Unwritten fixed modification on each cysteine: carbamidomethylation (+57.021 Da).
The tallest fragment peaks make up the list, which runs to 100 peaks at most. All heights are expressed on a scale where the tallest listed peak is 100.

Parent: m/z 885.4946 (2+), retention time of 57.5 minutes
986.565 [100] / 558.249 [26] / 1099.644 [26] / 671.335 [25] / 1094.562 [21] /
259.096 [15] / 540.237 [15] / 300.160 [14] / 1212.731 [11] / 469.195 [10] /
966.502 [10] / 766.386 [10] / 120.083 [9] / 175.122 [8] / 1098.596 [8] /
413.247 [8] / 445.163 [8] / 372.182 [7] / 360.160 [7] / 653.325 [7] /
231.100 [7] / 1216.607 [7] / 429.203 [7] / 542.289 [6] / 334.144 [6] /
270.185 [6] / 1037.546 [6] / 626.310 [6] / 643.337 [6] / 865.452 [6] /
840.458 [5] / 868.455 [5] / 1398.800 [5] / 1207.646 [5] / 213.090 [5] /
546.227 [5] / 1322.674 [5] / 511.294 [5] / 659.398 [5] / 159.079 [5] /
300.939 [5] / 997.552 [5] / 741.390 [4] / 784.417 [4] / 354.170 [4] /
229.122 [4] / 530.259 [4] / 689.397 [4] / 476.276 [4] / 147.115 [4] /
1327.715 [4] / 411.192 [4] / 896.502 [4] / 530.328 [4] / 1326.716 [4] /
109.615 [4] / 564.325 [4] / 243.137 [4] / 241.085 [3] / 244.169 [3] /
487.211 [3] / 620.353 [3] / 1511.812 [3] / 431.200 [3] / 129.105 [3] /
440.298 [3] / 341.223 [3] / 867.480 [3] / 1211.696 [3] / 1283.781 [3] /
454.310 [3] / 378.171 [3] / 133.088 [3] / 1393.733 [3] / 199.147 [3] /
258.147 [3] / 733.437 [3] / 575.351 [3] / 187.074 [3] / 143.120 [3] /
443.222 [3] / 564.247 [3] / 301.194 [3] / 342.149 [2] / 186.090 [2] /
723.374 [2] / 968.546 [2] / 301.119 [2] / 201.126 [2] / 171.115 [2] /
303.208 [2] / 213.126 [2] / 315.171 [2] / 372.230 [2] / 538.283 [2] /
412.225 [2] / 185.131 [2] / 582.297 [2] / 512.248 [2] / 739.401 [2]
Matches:
  EEIDALIPTVNVTEVK - high
Molecular formula: C78H132N18O28; Calculated mass: 1768.9458 Da; Mass error: +16.3 ppm; Intensity explained: 54%; Backbone bonds with an ion: 10 of 15; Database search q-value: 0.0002; Order not fixed by the main ion series: P8-V10, T13-V15
What each peak is: 986.565 (y9); 558.249 (b5); 1099.644 (y10); 671.335 (b6); 259.096 (b2); 540.237 (b5-H2O); 300.160 (internal-IDA); 1212.731 (y11); 469.195 (b4-H2O); 413.247 (internal-IDAL); 372.182 (b3); 653.325 (b6-H2O); 231.100 (a2); 429.203 (internal-EIDA); 643.337 (a6); 1398.800 (y13); 511.294 (internal-PTVNV); 784.417 (b7); 354.170 (b3-H2O); 229.122 (internal-ID); 689.397 (y6); 476.276 (y4); 147.115 (y1); 243.137 (internal-EI); 241.085 (b2-H2O); 487.211 (b4); 129.105 (y1-H2O); 1283.781 (y12); 575.351 (y5); 187.074 (internal-DA); 968.546 (y9-H2O); 201.126 (internal-TV); 412.225 (internal-PTVN); 185.131 (internal-AL)
Likely also present: SAVGQDLTTYITFAGPK, charge 2, m/z 884.97; its peaks: 159.079 (b2); 244.169 (y2); 258.147 (b3); 301.194 (y3); 315.171 (b4); 372.230 (y4); 620.353 (y6); 733.437 (y7); 896.502 (y8); 997.552 (y9); 1098.596 (y10); 1326.716 (y12)

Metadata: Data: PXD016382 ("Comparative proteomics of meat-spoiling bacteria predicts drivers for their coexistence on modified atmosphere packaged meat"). Digestion: trypsin. Instrument: Q Exactive HF-X; fragmentation: HCD.